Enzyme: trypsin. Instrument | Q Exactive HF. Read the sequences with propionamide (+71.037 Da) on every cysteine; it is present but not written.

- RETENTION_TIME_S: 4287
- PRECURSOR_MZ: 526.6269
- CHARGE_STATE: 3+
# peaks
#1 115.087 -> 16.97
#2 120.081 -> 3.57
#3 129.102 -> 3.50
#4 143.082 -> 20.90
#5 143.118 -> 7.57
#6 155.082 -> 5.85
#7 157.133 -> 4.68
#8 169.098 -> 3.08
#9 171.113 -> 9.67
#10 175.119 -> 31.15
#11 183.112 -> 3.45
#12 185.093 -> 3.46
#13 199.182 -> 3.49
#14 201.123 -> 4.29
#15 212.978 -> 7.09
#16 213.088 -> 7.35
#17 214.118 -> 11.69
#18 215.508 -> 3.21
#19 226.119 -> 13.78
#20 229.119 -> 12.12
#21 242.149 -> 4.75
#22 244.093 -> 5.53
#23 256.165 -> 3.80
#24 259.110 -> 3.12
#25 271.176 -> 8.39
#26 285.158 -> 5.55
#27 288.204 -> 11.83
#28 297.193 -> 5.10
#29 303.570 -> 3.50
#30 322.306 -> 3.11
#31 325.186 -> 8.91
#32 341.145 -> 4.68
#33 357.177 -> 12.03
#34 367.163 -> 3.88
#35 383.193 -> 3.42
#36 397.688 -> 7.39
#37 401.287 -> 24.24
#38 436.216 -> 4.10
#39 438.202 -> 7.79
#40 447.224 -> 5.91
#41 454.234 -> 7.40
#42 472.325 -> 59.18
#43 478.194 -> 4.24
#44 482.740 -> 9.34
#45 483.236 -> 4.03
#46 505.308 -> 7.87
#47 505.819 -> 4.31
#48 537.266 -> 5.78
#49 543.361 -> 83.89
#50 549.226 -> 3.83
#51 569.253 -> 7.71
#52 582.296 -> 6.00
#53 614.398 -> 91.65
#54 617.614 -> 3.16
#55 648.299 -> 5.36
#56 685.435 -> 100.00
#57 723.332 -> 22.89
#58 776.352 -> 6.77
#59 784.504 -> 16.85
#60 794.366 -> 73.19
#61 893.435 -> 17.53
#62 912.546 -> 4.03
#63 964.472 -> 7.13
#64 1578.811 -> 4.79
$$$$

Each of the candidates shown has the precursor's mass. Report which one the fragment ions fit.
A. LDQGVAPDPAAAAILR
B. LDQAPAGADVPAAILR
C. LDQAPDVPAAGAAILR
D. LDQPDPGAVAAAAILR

Answer: D (LDQPDPGAVAAAAILR). Matching the b and y ions to the spectrum gives 11 for A, 7 for B, 7 for C and 17 for D.

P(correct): 99%
Fragment annotation: y7 685.44, y6 614.40, y5 543.36, b8 794.37, y4 472.33, y1 175.12, y3 401.29, b7 723.33, internal-AA 143.08, b9 893.44, internal-AA-CO 115.09, y8 784.50, internal-QP 226.12, b2 229.12, b3 357.18, y2 288.20, internal-AAA 214.12, internal-AV 171.11, internal-PGAV 325.19, y2-NH3 271.18, y11^2 505.31, b5 569.25, internal-AV-CO 143.12, b4 454.23, internal-PD 213.09, b10 964.47, b8-H2O 776.35, internal-PG 155.08, internal-PDPGAV 537.27, internal-AAAA 285.16, internal-DQ 244.09, b6-H2O 648.30, internal-AVA 242.15, internal-DQP 341.15, a2 201.12, b4-H2O 436.22, internal-PDPG 367.16, internal-AAI 256.17, internal-PD-CO 185.09